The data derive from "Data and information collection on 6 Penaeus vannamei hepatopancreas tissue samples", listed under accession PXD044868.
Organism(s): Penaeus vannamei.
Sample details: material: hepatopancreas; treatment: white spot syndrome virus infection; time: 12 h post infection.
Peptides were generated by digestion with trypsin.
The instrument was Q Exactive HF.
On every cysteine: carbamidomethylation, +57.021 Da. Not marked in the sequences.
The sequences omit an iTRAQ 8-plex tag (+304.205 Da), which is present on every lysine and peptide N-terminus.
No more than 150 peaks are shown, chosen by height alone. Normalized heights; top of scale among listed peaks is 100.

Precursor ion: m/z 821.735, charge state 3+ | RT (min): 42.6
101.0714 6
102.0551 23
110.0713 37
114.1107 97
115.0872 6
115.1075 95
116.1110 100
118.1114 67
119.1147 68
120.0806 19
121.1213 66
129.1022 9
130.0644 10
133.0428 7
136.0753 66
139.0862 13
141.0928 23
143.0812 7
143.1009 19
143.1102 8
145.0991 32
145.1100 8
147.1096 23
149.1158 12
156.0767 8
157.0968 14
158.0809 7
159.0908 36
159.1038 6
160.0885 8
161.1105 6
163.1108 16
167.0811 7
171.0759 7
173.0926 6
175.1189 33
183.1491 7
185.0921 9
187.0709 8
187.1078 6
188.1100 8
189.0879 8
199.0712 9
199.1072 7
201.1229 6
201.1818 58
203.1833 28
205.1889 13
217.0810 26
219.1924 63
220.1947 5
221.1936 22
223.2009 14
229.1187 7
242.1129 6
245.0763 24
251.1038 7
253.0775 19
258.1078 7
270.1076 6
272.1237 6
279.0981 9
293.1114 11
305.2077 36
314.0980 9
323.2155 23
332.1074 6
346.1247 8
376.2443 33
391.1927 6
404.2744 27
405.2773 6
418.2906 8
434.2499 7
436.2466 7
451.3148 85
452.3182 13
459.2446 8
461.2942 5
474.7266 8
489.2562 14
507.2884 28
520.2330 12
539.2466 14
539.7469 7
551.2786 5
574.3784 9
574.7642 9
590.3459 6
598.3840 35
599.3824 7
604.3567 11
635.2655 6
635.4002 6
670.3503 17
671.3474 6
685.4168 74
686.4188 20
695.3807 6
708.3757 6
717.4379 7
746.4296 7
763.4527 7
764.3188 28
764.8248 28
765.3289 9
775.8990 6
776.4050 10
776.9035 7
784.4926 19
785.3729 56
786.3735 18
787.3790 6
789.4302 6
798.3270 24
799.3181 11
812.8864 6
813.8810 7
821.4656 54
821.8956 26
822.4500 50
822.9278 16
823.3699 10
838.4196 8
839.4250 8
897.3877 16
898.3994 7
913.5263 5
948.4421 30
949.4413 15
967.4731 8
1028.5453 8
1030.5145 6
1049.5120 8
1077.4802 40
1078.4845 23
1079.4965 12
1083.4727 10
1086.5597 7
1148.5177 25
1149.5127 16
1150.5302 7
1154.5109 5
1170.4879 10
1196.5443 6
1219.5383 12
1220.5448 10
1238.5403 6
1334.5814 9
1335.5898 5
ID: AMYDYEAADTDEVSFK
P(correct): 0.99
Chemical formula: C95[13C]14H163N23[15N]2O37S
Explained intensity: 46%
Bond coverage: 15 of 15
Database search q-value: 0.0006
Protein match: LIM and SH3 domain protein F42H10.3 (C7M84_023571, A0A423U3I5)
Measured neutral mass: 2462.183 Da
Order not fixed by the main ion series: none
Ions assigned: Imm-E (102.0551), reporter (114.1107), reporter (115.1075), reporter (116.1110), reporter (118.1114), reporter (119.1147), reporter (121.1213), Imm-Y (136.0753), internal AAD (258.1078), internal EAA (272.1237), internal DTD-H2O (314.0980), internal DTD (332.1074), internal TDE (346.1247), b1 (376.2443), y1 (451.3148), y1 iso1 (452.3182), b2 (507.2884), y2 (598.3840), y2 iso1 (599.3824), b3 (670.3503), b3 iso1 (671.3474), y3 (685.4168), y3 iso1 (686.4188), y4 (784.4926), b4 (785.3729), b4 iso1 (786.3735), b4 iso2 (787.3790), y5 (913.5263), b5 (948.4421), b5 iso1 (949.4413), y6 (1028.5453), b6 (1077.4802), b6 iso1 (1078.4845), b6 iso2 (1079.4965), b7 (1148.5177), b7 iso1 (1149.5127), b8 (1219.5383), b8 iso1 (1220.5448), b9 (1334.5814), b9 iso1 (1335.5898)